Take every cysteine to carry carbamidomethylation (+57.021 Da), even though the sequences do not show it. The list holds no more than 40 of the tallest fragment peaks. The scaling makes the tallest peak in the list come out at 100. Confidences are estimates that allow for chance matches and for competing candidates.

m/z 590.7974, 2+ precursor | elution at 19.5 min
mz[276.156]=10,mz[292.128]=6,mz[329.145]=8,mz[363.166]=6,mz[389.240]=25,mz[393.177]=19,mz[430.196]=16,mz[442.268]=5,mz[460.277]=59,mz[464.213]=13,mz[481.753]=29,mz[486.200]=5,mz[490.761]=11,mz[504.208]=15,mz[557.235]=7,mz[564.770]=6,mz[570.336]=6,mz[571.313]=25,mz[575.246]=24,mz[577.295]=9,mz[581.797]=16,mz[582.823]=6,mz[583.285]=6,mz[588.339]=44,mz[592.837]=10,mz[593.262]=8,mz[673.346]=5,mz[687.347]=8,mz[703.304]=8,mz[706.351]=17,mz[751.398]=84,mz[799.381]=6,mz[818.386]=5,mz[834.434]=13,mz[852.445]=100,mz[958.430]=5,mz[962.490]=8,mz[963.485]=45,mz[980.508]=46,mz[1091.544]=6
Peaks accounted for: 276.156: y2 +EK, 389.240: y3 +L, 460.277: y4 +A, 588.339: y5 +Q, 751.398: y6 +Y, 852.445: y7 +T, 980.508: y8 +Q, 490.761: y8++, 329.145: b3 +AEQ, 430.196: b4 +T, 593.262: b5 +Y, 442.268: y4-H2O, 570.336: y5-H2O, 571.313: y5-NH3, 834.434: y7-H2O, 962.490: y8-H2O, 963.485: y8-NH3, 481.753: y8-H2O++, 1091.544: y9-H2O, 575.246: b5-H2O, 703.304: b6-H2O, 581.797: precursor-H2O++, 292.128: internal-YQ, 363.166: internal-YQA, 393.177: internal-QTY, 464.213: internal-TYQA
Matches:
1. AEQTYQALEK	very strong
Mods: none; Formula: C51H81N13O19; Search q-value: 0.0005; Observed mass: 1179.580 Da

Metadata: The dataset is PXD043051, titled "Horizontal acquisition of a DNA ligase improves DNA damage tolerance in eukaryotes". In terms of species, the sample is from Adineta vaga. Recorded for this sample: material: whole animal soluble protein extract. The digesting enzyme was trypsin. Measured on timsTOF Pro.